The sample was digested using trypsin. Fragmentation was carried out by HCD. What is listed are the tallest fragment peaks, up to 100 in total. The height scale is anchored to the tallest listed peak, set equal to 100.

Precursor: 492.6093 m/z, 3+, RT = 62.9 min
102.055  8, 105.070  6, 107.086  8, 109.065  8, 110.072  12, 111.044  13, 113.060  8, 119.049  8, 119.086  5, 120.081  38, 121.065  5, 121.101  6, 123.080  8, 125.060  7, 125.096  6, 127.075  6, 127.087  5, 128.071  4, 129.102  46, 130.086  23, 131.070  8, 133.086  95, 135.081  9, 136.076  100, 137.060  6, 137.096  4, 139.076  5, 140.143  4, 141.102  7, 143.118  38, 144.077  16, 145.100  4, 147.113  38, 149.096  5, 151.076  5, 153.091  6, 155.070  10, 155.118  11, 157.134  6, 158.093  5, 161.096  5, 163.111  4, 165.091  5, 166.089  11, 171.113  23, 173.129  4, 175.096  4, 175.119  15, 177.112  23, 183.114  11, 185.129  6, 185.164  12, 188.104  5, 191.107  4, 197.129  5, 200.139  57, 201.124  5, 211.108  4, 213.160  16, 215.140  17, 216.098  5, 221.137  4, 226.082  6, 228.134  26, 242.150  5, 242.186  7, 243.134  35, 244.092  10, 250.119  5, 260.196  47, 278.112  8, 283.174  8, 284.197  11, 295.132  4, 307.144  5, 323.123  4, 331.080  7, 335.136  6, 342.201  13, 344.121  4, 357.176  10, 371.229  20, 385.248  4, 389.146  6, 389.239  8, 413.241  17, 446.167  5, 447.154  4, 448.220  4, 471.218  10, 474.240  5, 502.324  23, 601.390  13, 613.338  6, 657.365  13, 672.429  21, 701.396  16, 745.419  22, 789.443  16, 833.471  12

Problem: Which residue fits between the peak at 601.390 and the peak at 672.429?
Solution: Subtraction gives 71.039, which matches the residue mass of alanine (A) (71.037).

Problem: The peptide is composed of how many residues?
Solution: 13 residues in total.

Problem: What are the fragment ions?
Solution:
m/z 147.113: y1 +K
m/z 260.196: y2 +I
m/z 389.239: y3 +E
m/z 502.324: y4 +L
m/z 601.390: y5 +V
m/z 672.429: y6 +A
m/z 228.134: b2 +NI
m/z 357.176: b3 +E
m/z 471.218: b4 +N
m/z 129.102: y1-H2O
m/z 130.086: y1-NH3
m/z 242.186: y2-H2O
m/z 371.229: y3-H2O
m/z 211.108: b2-NH3
m/z 200.139: a2
m/z 242.150: internal GLA
m/z 284.197: internal LAV
m/z 335.136: internal NYG
m/z 342.201: internal VLE
m/z 413.241: internal AVLE
m/z 448.220: internal NYGL
m/z 102.055: E immonium
m/z 136.076: Y immonium

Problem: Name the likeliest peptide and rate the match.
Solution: NIENYGLAVLEIK
Match confidence: 99%

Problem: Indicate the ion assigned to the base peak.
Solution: Ion: Y immonium. m/z: 136.076. Corresponds to the immonium ion of tyrosine.

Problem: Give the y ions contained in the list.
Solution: y1, y2, y3, y4, y5 and y6.

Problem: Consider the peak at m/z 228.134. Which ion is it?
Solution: That's b2 at m/z 228.134, in other words the first 2 residues (NI), charge 1+.